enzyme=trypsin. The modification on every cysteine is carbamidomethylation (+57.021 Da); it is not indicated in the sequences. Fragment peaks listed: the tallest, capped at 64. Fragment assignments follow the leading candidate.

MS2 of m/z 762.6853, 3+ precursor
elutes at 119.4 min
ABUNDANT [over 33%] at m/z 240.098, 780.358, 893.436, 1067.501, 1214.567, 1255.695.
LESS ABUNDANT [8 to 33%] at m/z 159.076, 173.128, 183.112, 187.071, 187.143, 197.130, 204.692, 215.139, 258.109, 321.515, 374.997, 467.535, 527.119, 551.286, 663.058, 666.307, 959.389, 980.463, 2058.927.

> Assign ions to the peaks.
- b2-H2O+, 240.098
- b2+, 258.109
- y4+, 551.286
- y5+, 666.307
- y6+, 780.358
- y7+, 893.436
- b8+, 959.389
- y8+, 980.463
- y9+, 1067.501
- y10+, 1214.567

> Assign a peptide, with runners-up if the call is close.
EQEESLENIFSSLNDFQEK - 99%